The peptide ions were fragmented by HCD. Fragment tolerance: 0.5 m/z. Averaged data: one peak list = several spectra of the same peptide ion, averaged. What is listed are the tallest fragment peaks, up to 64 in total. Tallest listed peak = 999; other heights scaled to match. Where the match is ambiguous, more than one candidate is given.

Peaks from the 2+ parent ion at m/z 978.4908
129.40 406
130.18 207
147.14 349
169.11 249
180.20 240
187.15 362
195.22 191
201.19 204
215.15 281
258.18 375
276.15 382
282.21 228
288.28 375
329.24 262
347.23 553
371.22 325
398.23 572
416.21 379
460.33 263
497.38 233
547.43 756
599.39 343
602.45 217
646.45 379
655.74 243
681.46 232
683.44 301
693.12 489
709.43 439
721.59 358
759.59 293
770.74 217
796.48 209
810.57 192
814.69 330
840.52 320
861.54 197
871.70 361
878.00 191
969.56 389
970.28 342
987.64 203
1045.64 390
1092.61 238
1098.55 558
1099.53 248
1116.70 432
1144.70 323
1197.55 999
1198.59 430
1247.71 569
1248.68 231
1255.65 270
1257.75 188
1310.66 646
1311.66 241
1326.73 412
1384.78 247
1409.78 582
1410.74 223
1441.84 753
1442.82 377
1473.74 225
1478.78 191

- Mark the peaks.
  - 147.14: y(1)
- 276.15: y(2)
- 347.23: y(3)
- 460.33: y(4)
- 547.43: y(5)
- 646.45: y(6)
- 759.59: y(7)
- 987.64: y(9)
- 1116.70: y(10)
- 1247.71: y(11)
- 1384.78: y(12)
- 693.12: y(12)(2+)
- 1441.84: y(13)
- 721.59: y(13)(2+)
- 814.69: y(15)(2+)
- 871.70: y(16)(2+)
- 215.15: b(2)
- 329.24: b(3)
- 416.21: b(4)
- 709.43: b(7)
- 840.52: b(8)
- 1098.55: b(10)
- 1197.55: b(11)
- 599.39: b(11)(2+)
- 1310.66: b(12)
- 1409.78: b(13)
- 398.23: b(4)-H2O
- 497.38: b(5)-H2O
- 1478.78: b(14)-H2O
- 187.15: a(2)
- 681.46: a(7)
- 969.56: precursor-H2O(2+)
- 1099.53: b(10) 13C
- 1198.59: b(11) 13C
- 1248.68: y(11) 13C
- 1311.66: b(12) 13C
- 1410.74: b(13) 13C
- 1442.82: y(13) 13C

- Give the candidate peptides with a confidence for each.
  DVNSVGHMEEVIVSLAEK, almost certain

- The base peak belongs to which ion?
  At m/z 1197.55 the ion is b(11), which denotes the first 11 residues (DVNSVGHMEEV), charge 1+.

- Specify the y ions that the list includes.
  y1, y2, y3, y4, y5, y6, y7, y9, y10, y11, y12, y13, y15 and y16.